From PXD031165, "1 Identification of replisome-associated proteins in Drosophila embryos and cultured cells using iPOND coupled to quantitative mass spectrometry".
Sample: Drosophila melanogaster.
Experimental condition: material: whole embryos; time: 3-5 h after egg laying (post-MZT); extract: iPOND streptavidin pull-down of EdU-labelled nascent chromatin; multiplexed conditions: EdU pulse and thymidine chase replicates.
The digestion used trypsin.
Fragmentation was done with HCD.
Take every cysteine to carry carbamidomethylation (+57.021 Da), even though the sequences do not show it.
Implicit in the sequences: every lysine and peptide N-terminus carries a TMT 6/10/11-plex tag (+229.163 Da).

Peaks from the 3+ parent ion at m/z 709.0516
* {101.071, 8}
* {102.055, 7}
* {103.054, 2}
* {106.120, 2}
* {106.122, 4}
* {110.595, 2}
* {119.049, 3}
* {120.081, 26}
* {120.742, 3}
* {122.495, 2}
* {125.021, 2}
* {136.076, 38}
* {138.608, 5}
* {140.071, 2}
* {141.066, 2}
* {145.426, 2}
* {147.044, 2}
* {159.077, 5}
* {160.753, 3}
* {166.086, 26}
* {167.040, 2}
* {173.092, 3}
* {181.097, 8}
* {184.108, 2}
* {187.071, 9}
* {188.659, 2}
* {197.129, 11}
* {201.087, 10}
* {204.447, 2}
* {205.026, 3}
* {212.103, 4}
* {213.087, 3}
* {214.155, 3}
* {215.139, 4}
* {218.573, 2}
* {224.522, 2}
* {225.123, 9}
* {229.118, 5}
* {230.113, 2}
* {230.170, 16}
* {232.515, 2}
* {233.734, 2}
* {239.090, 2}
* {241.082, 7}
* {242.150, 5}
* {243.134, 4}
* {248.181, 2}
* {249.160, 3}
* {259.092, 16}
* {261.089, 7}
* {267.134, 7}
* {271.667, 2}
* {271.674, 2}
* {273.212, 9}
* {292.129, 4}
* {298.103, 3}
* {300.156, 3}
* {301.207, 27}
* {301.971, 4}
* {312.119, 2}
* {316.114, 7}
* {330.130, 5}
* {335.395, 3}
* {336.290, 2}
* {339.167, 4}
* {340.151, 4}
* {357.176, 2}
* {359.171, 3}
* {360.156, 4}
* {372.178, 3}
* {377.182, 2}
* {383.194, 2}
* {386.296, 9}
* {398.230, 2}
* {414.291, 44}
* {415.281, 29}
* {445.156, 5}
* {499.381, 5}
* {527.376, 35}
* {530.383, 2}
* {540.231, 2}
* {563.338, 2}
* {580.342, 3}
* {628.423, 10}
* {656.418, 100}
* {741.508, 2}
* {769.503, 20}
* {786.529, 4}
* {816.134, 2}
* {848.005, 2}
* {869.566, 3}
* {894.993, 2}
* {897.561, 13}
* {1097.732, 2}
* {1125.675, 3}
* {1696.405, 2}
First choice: ALLELQLDAEELYQTF [0.90]
Modifications: only the fixed ones | Chemical formula: C95[13C]4H154N19[15N]O31 | Monoisotopic mass: 2124.1193 Da | Matched intensity: 75% | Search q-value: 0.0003 | Protein: Eukaryotic translation elongation factor 2 (eEF2, P13060) | Species: Drosophila melanogaster | Specificity: one end was not made by the enzyme | Order not fixed by the main ion series: L7-D8, A9-Q14
Explained peaks: 101.071 imm(Q) | 102.055 imm(E) | 120.081 imm(F) | 136.076 imm(Y) | 159.077 int. DA-CO | 166.086 y1 | 173.092 int. AE-CO | 187.071 int. DA | 201.087 int. AE | 212.103 int. QT-H2O | 214.155 int. LQ-CO | 215.139 int. LE-CO | 225.123 int. LE-H2O | 229.118 int. LD | 230.113 int. QT | 230.170 whole tag | 241.082 int. EE-H2O | 242.150 int. LQ | 243.134 int. LE | 259.092 int. EE | 267.134 y2 | 273.212 a1 | 292.129 int. YQ | 298.103 int. DAE-H2O | 300.156 int. LDA | 301.207 b1 | 312.119 int. AEE-H2O | 316.114 int. DAE | 330.130 int. AEE | 357.176 int. QLD | 372.178 int. EEL | 377.182 y3-H2O | 386.296 a2 | 414.291 b2 | 445.156 int. DAEE | 499.381 a3 | 527.376 b3 | 628.423 a4 | 656.418 b4 | 741.508 a5 | 769.503 b5 | 869.566 a6 | 897.561 b6 | 1125.675 b8